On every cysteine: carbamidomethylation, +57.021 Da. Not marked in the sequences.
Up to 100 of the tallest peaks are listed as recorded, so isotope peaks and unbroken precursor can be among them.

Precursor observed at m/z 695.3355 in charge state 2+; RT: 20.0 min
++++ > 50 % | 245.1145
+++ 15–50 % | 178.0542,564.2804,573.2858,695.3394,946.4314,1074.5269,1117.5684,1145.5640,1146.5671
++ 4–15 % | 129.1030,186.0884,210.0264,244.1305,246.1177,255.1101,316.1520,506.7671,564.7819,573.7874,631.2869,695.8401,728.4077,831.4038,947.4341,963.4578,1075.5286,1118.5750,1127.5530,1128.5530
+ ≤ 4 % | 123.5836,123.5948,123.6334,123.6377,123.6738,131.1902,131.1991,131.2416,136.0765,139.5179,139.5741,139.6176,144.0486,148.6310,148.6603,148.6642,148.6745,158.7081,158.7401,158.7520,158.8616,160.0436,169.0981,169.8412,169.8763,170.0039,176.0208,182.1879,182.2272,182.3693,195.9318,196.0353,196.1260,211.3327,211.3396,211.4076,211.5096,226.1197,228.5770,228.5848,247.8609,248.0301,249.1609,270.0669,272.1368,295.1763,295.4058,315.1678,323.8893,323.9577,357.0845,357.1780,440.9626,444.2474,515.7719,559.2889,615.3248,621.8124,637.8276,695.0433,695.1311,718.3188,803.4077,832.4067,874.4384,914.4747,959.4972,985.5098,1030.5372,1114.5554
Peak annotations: y2 +PE at 245.1145 | y3 +A at 316.1520 | y4 +K at 444.2474 | y11^2+ at 637.8276 | b2 +DR at 272.1368 | b5 +PFD at 631.2869 | b6 +S at 718.3188 | b7 +I at 831.4038 | b8 +D at 946.4314 | b9 +K at 1074.5269 | b10 +A at 1145.5640 | b10^2+ at 573.2858 | b11^2+ +P at 621.8124 | b2-17 at 255.1101 | b10-18 at 1127.5530 | b10-18^2+ at 564.2804 | a7 at 803.4077 | a10 at 1117.5684 | parent^2+ at 695.3394 | int. AP at 169.0981 | int. DK at 244.1305 | int. DKA at 315.1678 | y2 isotope at 246.1177 | b10-18^2+ isotope at 564.7819 | b10^2+ isotope at 573.7874 | parent^2+ isotope at 695.8401 | b7 isotope at 832.4067 | b8 isotope at 947.4341 | b9 isotope at 1075.5286 | a10 isotope at 1118.5750 | b10-18 isotope at 1128.5530 | b10 isotope at 1146.5671
Leading candidate: DRPFDSIDKAPE
Probability correct: 0.99
PTMs: none
Calculated mass: 1388.6572 Da
Mass error: -0.5 ppm
Explained intensity: 68%
Precursor neutral mass: 1388.656 Da
Residues whose order the peaks leave open: P3-D5

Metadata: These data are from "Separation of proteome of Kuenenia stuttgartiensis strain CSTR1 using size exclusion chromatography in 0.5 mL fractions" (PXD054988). Biological source: Candidatus Kuenenia stuttgartensis. Recorded for this sample: run type: fraction series; strain: CSTR1; material: cell extract; extract: size exclusion fraction F18 (0.5 mL); fraction: F18. Protease: trypsin. Fragment spectra were generated by HCD and measured on Orbitrap Fusion.